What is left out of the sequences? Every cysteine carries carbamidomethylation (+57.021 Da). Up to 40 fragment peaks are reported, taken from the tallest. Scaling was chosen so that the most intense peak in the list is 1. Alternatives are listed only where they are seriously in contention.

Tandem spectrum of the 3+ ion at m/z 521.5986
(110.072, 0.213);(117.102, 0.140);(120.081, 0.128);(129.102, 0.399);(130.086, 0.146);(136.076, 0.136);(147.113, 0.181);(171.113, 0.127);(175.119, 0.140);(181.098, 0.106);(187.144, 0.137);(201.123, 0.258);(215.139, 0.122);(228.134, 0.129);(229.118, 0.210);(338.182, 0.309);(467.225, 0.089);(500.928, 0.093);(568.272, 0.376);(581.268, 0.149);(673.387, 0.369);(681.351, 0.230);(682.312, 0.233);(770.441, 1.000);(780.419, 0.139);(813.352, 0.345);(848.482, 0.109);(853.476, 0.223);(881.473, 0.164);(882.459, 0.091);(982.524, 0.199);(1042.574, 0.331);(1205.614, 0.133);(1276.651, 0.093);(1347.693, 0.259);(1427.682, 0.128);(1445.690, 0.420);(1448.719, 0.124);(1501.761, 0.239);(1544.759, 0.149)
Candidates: {"VQESHTTVITEYR": "99%"}
Modifications: none; Formula: C67H107N19O24; Monoisotopic mass: 1561.7736 Da; Precursor error: +0.2 ppm; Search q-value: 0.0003; Source protein: Uncharacterized protein (NEMVEDRAFT_v1g246748, A7SQE6); Species: Nematostella vectensis; Observed mass: 1561.774 Da
Annotated peaks: imm(H) = 110.072 | imm(Y) = 136.076 | y1 = 175.119 | b2 = 228.134 | y2 = 338.182 | y3 = 467.225 | y4 = 568.272 | b5 = 581.268 | y5 = 681.351 | b6 = 682.312 | y6 = 780.419 | y7 = 881.473 | y8 = 982.524 | y12-H2O = 1445.690

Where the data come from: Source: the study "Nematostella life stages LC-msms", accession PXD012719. The sample was sourced from Nematostella vectensis. Proteins were digested with trypsin. The instrument used was Q Exactive. Where isotope peaks gave a fragment's charge, it was converted to its singly charged m/z.